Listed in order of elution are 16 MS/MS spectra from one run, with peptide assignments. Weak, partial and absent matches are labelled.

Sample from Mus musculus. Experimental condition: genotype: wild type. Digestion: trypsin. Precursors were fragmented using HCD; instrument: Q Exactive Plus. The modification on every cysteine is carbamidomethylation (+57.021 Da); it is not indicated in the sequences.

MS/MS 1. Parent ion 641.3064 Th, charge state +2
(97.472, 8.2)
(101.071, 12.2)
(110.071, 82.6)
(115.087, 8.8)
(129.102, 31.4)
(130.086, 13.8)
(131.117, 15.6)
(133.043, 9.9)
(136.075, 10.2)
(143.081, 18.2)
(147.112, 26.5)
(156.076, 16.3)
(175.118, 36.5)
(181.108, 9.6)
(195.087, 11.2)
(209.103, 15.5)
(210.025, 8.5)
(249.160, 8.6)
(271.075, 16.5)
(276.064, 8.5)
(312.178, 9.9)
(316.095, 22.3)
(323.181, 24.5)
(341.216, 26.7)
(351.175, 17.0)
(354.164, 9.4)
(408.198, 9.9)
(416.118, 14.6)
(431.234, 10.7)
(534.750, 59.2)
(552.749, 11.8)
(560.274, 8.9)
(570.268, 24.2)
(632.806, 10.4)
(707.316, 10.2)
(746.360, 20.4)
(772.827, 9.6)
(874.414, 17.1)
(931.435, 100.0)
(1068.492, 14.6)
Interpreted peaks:
y1+	175.118
y3+	431.234
y4+	560.274
y5+	746.360
y6+	874.414
y7+	931.435
y8+	1068.492
y8++	534.750
y9++	570.268
b2+	143.081
b4+	351.175
b5+	408.198
a2+	115.087
a4+	323.181
int. AH-CO	181.108
int. HG	195.087
int. AH	209.103
imm Q	101.071
imm H	110.071
Possible identities:
1. AAAHGQWEQQR	0.99

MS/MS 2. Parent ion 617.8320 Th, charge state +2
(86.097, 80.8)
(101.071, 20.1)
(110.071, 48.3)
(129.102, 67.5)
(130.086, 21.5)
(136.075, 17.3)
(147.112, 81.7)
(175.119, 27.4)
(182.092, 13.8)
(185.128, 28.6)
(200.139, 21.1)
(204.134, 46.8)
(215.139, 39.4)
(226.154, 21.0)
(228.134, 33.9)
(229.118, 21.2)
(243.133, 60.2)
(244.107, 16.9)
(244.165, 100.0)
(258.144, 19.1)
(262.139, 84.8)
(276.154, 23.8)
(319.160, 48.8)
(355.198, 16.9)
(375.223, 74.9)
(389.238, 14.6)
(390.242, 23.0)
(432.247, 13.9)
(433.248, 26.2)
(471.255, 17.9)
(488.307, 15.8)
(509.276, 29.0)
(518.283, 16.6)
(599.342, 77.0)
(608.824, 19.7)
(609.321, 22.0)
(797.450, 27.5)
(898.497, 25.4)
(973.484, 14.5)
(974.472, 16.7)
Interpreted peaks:
y1+	147.112
y2+	244.165
y8+	797.450
y9+	898.497
y10++	518.283
y1-H2O+	129.102
y1-NH3+	130.086
y2-H2O+	226.154
y3-NH3+	355.198
y10-H2O++	509.276
b2-H2O+	182.092
b10-H2O+	973.484
b10-NH3+	974.472
a1+	101.071
precursor-H2O++	608.824
precursor-NH3++	609.321
imm L/I	86.097
imm H	110.071
Possible identities:
1. QAHTGPSALQPK	0.90

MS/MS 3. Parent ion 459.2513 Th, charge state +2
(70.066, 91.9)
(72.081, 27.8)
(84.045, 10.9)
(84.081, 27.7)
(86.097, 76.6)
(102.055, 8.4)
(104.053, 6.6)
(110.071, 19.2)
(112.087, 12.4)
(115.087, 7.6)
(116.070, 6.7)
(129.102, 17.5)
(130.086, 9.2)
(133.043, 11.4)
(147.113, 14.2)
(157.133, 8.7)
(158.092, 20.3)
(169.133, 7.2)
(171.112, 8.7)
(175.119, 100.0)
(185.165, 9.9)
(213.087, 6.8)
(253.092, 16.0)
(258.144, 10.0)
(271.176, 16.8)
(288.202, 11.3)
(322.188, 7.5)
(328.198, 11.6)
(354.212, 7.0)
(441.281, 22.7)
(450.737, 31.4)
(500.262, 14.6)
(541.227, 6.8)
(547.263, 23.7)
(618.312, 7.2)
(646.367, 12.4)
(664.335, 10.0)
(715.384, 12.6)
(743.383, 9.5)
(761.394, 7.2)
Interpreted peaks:
y1+	175.119
y5+	646.367
y6+	761.394
b4+	547.263
b6+	743.383
y1-NH3+	158.092
y3-NH3+	354.212
a6+	715.384
precursor-NH3++	450.737
imm P	70.066
imm V	72.081
imm Q-NH3	84.045
imm R-NH3	112.087
Possible identities:
1. RDFQPVR	0.99

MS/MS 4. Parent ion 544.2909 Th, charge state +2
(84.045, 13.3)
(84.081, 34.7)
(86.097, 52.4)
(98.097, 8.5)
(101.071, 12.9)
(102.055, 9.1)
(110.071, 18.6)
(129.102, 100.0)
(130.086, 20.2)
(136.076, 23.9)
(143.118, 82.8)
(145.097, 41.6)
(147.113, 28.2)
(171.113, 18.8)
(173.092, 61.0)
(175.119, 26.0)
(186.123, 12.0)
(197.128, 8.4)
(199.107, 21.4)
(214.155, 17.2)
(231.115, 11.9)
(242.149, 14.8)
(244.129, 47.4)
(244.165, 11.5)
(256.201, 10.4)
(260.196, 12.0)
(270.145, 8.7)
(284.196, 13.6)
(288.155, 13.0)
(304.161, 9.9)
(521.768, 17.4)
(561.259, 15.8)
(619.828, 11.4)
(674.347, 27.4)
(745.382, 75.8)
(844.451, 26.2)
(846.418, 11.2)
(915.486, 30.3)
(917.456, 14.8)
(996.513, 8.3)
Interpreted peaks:
y1+	175.119
y2+	304.161
y4+	561.259
y5+	674.347
y6+	745.382
y7+	844.451
y8+	915.486
b2+	173.092
b3+	244.129
a2+	145.097
int. AV-CO	143.118
int. AV	171.113
int. LQ-CO	214.155
int. LQ	242.149
int. VAL	284.196
imm E-H2O	84.045
imm L/I	86.097
imm Q	101.071
imm E	102.055
Possible identities:
1. TAAVALQEER	0.99

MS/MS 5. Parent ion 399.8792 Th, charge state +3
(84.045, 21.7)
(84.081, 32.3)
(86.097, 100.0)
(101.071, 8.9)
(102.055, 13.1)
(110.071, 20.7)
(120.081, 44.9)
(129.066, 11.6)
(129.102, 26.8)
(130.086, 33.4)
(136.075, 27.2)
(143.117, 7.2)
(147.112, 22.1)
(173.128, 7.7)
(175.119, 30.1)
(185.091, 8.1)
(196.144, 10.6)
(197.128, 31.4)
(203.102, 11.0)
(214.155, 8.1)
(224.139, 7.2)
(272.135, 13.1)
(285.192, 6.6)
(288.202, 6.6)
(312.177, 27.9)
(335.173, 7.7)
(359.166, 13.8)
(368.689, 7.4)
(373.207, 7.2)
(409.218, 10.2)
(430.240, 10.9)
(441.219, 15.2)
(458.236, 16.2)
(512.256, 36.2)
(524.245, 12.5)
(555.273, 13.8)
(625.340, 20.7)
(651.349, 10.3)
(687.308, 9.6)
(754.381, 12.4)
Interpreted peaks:
y1+	175.119
y2+	312.177
y3+	441.219
y4+	512.256
y5+	625.340
y6+	754.381
y6-H2O++	368.689
b2-H2O+	224.139
b5-H2O+	555.273
a1+	101.071
a2+	214.155
int. TT-H2O	185.091
int. TT	203.102
imm E-H2O	84.045
imm L/I	86.097
imm E	102.055
imm H	110.071
Possible identities:
1. QITTELAEHR	0.99

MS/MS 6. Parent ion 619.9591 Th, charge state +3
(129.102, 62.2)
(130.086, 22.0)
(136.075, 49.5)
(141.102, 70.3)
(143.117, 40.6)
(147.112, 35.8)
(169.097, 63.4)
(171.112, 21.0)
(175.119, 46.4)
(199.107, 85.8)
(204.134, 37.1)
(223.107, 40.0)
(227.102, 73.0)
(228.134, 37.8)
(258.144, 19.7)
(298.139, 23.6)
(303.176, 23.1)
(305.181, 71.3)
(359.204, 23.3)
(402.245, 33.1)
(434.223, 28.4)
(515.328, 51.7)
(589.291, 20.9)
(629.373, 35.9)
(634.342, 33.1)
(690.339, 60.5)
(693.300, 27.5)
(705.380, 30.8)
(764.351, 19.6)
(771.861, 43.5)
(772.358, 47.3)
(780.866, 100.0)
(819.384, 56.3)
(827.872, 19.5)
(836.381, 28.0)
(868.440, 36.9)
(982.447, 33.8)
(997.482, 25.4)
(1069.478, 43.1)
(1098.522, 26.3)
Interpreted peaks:
y1+	147.112
y2+	204.134
y3+	305.181
y4+	434.223
y6+	634.342
y7+	705.380
y8+	868.440
y9+	997.482
y10+	1098.522
y14++	780.866
b2+	169.097
b3+	298.139
b15++	827.872
y1-H2O+	129.102
y1-NH3+	130.086
y14-H2O++	771.861
y14-NH3++	772.358
y15-H2O++	836.381
a2+	141.102
int. PE-CO	199.107
int. PE	227.102
imm Y	136.075
Possible identities:
1. APEPNNHTEYASIETGK	0.99

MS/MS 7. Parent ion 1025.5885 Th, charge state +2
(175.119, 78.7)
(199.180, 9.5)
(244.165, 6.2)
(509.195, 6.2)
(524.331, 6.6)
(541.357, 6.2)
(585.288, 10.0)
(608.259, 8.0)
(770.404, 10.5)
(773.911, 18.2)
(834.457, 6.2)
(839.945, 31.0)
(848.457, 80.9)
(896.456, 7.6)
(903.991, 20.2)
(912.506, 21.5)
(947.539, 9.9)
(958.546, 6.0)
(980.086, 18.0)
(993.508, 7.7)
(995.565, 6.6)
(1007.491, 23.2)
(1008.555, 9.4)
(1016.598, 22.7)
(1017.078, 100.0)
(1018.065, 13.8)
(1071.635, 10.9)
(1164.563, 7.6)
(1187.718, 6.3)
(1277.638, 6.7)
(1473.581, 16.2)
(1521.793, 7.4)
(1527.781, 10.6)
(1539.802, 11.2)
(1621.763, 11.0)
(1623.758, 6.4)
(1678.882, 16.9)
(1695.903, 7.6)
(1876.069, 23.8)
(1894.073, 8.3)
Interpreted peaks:
y1+	175.119
y4+	541.357
y10+	1187.718
y14+	1695.903
y14++	848.457
y15++	912.506
b16+	1876.069
y4-NH3+	524.331
y8-NH3+	958.546
y9-NH3+	1071.635
y14-NH3+	1678.882
y14-NH3++	839.945
y15-NH3++	903.991
a2+	199.180
precursor-NH3++	1017.078
int. PCNH	509.195
int. PCNHV	608.259
Possible identities:
1. IIKPCNHVLSLSFPIRR	0.90

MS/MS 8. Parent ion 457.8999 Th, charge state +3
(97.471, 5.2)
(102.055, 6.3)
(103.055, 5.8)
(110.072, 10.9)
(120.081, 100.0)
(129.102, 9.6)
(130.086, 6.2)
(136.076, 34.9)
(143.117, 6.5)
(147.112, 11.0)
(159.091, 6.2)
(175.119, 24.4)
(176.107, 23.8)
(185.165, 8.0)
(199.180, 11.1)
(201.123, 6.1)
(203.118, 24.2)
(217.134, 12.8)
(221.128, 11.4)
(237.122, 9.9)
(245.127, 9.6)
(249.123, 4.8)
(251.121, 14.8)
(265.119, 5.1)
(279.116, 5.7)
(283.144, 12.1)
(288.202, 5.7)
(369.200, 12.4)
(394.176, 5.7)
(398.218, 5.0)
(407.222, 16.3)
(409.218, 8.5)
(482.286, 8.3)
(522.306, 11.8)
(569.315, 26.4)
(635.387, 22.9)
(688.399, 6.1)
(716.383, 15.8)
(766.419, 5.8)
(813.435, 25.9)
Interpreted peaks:
y1+	175.119
y3+	369.200
y4+	482.286
y5+	569.315
y6+	716.383
y7+	813.435
y7++	407.222
b2+	249.123
y7-H2O++	398.218
b3-H2O+	394.176
a2+	221.128
int. SL	201.123
int. FP-CO	217.134
int. TY-CO	237.122
int. FP	245.127
int. TY	265.119
imm H	110.072
imm F	120.081
imm Y	136.076
Possible identities:
1. FTYFPFSLGHR	0.99

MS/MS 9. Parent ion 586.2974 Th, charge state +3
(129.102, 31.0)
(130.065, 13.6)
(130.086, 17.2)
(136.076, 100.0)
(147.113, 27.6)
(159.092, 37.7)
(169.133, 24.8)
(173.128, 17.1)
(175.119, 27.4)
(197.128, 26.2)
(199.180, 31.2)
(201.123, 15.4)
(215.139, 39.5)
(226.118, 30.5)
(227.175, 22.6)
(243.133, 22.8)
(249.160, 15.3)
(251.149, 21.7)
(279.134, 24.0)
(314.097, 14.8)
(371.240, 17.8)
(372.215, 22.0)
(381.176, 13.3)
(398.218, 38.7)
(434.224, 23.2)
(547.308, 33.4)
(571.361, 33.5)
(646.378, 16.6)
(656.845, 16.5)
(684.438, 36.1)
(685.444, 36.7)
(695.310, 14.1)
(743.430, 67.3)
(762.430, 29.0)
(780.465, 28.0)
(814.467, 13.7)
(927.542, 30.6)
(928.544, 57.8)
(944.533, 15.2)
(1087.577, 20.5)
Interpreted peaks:
y1+	147.113
y9+	1087.577
y11++	656.845
y1-H2O+	129.102
y1-NH3+	130.086
b3-H2O+	314.097
Possible identities:
1. EDSIPQLEDVSHFLK	0.60
2. something unlisted	0.40
Probably co-isolated: IHFPLATYAPVISAEK [z=3] - b2+ 251.149, b3+ 398.218, y4+ 434.224, y5+ 547.308, y6+ 646.378, y7+ 743.430, y8+ 814.467

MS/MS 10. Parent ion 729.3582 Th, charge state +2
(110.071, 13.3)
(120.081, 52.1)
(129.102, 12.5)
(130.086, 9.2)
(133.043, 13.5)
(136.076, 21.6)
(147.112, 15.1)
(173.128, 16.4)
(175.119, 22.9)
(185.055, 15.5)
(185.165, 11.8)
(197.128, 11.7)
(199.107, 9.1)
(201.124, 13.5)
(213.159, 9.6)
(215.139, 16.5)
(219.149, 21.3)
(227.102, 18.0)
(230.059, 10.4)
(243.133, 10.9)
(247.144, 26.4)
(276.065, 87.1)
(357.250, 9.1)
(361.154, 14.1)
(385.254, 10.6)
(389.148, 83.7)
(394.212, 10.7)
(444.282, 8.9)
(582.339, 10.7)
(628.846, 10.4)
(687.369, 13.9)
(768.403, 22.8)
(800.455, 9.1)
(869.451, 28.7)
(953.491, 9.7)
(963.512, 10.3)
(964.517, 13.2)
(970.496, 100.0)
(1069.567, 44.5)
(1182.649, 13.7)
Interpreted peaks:
y1+	175.119
y4+	582.339
y6+	768.403
y7+	869.451
y8+	970.496
y9+	1069.567
y10+	1182.649
b2+	276.065
b3+	389.148
a1+	133.043
a3+	361.154
int. VT-CO	173.128
int. LV-CO	185.165
int. VT	201.124
int. LV	213.159
int. EL-CO	215.139
int. EL	243.133
imm F	120.081
Possible identities:
1. CDLVTTGELFFR	0.99

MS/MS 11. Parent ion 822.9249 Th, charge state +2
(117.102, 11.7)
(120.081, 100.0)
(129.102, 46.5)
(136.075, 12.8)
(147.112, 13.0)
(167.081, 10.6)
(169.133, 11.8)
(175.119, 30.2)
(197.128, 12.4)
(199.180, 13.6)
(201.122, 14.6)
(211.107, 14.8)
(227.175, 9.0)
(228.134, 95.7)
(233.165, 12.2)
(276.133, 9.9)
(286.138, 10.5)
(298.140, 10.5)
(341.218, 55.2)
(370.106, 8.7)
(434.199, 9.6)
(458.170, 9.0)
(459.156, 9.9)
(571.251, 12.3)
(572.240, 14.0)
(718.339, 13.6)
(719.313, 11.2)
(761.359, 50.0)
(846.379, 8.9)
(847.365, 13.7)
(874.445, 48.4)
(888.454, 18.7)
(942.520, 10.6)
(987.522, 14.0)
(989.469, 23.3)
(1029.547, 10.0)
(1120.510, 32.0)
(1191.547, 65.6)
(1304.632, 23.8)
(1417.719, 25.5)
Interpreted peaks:
y1+	175.119
y4+	434.199
y7+	761.359
y8+	874.445
y9+	989.469
y10+	1120.510
y11+	1191.547
y12+	1304.632
y13+	1417.719
b2+	228.134
b3+	341.218
b2-NH3+	211.107
int. LI-CO	199.180
int. LI	227.175
Possible identities:
1. VQLIAMDLPMVSGDR	0.99

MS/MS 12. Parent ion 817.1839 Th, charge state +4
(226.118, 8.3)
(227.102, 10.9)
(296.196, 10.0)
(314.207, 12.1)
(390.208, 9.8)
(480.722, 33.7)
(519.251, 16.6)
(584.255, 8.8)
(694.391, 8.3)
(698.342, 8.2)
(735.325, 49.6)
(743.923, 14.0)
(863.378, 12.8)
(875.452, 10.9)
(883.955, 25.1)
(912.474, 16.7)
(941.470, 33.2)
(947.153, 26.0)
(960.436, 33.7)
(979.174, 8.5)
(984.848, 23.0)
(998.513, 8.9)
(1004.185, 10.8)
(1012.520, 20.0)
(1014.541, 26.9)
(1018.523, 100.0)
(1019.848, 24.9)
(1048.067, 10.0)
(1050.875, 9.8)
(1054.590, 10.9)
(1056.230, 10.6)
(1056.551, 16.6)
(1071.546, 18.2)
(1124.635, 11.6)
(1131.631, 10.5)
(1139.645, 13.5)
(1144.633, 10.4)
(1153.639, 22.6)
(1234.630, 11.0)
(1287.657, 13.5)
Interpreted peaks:
y3+	390.208
y4+	519.251
y6+	735.325
y7+	863.378
y8+	960.436
y8++	480.722
y15++	883.955
y16++	941.470
y18++	1071.546
y24+++	947.153
y25+++	984.848
y26+++	1018.523
b3+	314.207
b10+	1124.635
b18++	1054.590
b20++	1153.639
b3-H2O+	296.196
b20-H2O++	1144.633
int. PQ	226.118
Possible identities:
1. VLTLSERPLDFLDLERPLPTPQSEEQSR	0.90

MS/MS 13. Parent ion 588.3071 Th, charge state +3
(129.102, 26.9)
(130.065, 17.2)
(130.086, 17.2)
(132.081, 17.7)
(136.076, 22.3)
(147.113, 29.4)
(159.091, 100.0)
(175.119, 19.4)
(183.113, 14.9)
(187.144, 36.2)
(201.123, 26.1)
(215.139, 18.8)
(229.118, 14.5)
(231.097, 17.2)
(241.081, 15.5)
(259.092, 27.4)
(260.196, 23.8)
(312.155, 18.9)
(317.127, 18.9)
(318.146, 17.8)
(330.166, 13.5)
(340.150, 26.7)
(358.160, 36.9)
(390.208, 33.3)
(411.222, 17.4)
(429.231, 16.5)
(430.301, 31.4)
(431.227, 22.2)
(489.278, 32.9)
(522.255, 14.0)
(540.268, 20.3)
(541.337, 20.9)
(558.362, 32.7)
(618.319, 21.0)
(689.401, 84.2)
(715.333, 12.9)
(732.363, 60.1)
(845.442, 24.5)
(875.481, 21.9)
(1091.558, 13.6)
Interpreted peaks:
y1+	175.119
y3+	390.208
y4+	489.278
y5+	618.319
y6+	732.363
y7+	845.442
y6-NH3+	715.333
Possible identities:
1. GGVTFLEDVLNEVQSR	0.90
Probably co-isolated: EEVVTIDTWMQGLLK [z=3] - y1+ 147.113, b2+ 259.092, y2+ 260.196, b3+ 358.160, y4+ 430.301, y5+ 558.362, y6+ 689.401, y7+ 875.481, y9+ 1091.558

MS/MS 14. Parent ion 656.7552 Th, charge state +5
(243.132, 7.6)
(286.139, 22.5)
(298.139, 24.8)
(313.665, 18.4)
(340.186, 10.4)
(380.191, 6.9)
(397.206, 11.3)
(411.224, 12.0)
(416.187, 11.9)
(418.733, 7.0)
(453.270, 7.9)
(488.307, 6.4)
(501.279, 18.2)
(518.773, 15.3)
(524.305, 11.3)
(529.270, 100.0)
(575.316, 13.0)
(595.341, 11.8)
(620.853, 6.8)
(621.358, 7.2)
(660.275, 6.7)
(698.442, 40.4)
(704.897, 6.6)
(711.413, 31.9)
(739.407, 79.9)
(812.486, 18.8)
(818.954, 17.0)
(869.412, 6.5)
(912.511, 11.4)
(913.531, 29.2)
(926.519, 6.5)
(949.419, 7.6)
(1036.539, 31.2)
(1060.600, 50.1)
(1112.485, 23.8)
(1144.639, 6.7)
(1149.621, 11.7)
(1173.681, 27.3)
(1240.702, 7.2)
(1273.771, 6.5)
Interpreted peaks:
y4+	488.307
y6+	698.442
y7+	812.486
y8+	913.531
y9+	1060.600
y10+	1173.681
b4+	416.187
b5+	529.270
b6++	313.665
b7+	739.407
b8++	418.733
b10+	1036.539
b10++	518.773
b11+	1149.621
b11++	575.316
a5+	501.279
a7+	711.413
int. EI	243.132
int. PAE	298.139
int. PLE	340.186
int. LPAE	411.224
int. PLEI	453.270
int. PAEIL	524.305
int. PAEILA	595.341
int. PLPAEI	621.358
Possible identities:
1. RDGSIPLPAEILAGGCAGGSQVIFTNPLEIVK	0.90

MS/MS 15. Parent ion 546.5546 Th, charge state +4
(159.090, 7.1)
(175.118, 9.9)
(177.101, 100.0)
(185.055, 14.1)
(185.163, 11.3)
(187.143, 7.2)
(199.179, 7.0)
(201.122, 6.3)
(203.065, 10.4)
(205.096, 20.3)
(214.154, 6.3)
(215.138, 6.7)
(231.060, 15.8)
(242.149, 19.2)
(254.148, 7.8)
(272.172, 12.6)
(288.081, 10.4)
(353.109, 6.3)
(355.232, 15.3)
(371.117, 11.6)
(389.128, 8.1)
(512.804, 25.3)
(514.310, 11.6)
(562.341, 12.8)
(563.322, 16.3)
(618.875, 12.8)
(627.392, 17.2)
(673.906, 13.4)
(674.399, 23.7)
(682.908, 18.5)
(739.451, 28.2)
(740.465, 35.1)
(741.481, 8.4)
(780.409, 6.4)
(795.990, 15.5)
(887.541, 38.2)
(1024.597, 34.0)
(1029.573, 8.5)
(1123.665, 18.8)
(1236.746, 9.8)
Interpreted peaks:
y1+	175.118
y2+	272.172
y4+	514.310
y5+	627.392
y6+	740.465
y7+	887.541
y8+	1024.597
y8++	512.804
y9+	1123.665
y9++	562.341
y10+	1236.746
y10++	618.875
y11++	682.908
y12++	739.451
y13++	795.990
b2+	205.096
y11-NH3++	674.399
a2+	177.101
int. TL-CO	187.143
int. DD-CO	203.065
int. LQ-CO	214.154
int. TL	215.138
int. DD	231.060
int. LQ	242.149
int. DDG	288.081
int. LLQ	355.232
int. DDGT	389.128
Possible identities:
1. GFDDGTLLQIVHFLLNKPR	0.99

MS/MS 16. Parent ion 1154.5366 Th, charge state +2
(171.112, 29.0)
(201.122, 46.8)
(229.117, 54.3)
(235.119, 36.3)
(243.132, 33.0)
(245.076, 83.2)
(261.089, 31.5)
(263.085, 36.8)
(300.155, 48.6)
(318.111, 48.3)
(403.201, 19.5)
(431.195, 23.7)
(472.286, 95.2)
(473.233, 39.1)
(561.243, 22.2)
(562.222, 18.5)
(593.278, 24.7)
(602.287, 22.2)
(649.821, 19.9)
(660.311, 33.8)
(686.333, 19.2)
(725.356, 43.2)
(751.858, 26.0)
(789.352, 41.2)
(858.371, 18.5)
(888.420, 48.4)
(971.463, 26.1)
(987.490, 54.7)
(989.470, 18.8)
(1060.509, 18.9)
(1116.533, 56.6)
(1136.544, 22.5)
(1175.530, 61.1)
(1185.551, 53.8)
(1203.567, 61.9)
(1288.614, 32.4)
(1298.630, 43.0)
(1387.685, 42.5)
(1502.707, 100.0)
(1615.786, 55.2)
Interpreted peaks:
y2+	263.085
b2+	229.117
b6+	725.356
b7+	888.420
b8+	987.490
b9+	1116.533
b10+	1203.567
b10++	602.287
b12+	1387.685
b13+	1502.707
b13++	751.858
b14+	1615.786
y2-H2O+	245.076
b10-H2O+	1185.551
b10-H2O++	593.278
b11-H2O+	1298.630
b11-H2O++	649.821
a2+	201.122
int. GL	171.112
int. PH	235.119
int. LE	243.132
int. ME	261.089
int. IAD	300.155
int. MEG	318.111
int. ADLM	431.195
int. PHYY	561.243
int. PHYYV	660.311
int. PHYYVE	789.352
Possible identities:
1. DLVPHYYVESIADLMEGLED	0.99